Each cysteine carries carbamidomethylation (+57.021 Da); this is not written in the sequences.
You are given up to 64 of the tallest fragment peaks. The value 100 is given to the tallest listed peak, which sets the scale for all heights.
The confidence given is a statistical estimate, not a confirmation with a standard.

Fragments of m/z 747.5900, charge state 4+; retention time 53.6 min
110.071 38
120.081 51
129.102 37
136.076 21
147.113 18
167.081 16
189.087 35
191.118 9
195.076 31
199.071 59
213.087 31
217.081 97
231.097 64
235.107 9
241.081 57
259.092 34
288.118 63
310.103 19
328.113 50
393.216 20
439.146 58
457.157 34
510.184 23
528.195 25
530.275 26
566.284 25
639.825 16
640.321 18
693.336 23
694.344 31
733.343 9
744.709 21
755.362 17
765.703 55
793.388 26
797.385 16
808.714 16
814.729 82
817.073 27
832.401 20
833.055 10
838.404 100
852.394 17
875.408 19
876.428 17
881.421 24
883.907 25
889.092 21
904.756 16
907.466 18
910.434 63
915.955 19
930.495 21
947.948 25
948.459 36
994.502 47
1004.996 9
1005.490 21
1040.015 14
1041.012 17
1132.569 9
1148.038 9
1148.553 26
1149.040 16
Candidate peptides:
#1 EESEAFSEALKEETEFHSTLYHM[Oxidation]VK [0.90]
Modified residues: oxidation on M23
Formula: C131H195N31O47S
Monoisotopic mass: 2986.3542 Da
Precursor mass error: -7.8 ppm
Explained intensity: 67%
Species: Homo sapiens
Measured neutral mass: 2986.331 Da
Order taken from the database: S7-E8, A9-L10, E12-E15, T19-L20, M23-V24
Interpreted peaks:
838.404 → y(21)+++
217.081 → int ES
814.729 → y(20)+++
231.097 → a(2)+
288.118 → int SEA
910.434 → y(23)+++
199.071 → int ES-H2O
241.081 → b(2)-H2O+
765.703 → y(19)+++
120.081 → immonium F
328.113 → b(3)-H2O+
994.502 → y(8)+
110.071 → immonium H
129.102 → y(1)-H2O+
189.087 → int ST
259.092 → b(2)+
457.157 → b(4)-H2O+
530.275 → y(4)+
566.284 → y(9)++
947.948 → y(15)++
528.195 → b(5)-H2O+
883.907 → y(14)++
881.421 → y(22)+++
693.336 → y(5)+
136.076 → immonium Y
393.216 → y(3)+
915.955 → y(15)-CH4SO++
147.113 → y(1)+
907.466 → y(7)+
640.321 → y(10)++ M+1
639.825 → y(10)++
1040.015 → y(17)++
235.107 → int FS

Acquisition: Source organism: Homo sapiens. The digestion used trypsin. Frag. method: HCD.